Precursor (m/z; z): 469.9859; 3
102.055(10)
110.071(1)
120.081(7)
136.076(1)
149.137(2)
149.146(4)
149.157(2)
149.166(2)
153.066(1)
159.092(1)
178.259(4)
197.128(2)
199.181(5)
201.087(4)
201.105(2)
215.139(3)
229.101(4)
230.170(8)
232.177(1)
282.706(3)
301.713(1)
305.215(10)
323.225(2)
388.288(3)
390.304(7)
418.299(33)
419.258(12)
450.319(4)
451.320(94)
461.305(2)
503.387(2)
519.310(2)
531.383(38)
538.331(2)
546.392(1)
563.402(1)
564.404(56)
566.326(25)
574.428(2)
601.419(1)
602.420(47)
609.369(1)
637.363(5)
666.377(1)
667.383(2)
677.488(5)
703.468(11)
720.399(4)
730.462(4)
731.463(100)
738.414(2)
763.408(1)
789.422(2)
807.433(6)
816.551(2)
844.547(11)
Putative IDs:
1. [+304.2071]-LLAEILK[+304.2071]: 0.95
Calculated monoisotopic mass: 1406.9358 Da; Precursor error: +0.1 ppm; Observed mass: 1406.936 Da; Stretches of unproven order: none
Ion assignments:
102.055 immonium E
201.087 int(AE)
282.706 y2(2+)
305.215 whole tag
390.304 a1
418.299 b1
451.320 y1
503.387 a2
531.383 b2
546.392 y2-H2O
564.404 y2
574.428 a3
602.420 b3
677.488 y3
703.468 a4
731.463 b4
816.551 a5
844.547 b5

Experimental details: This sample is of Mus musculus origin. Sample details: material: heart. enzyme=trypsin. Peptides were fragmented with HCD and the spectra were recorded on Orbitrap Fusion Lumos.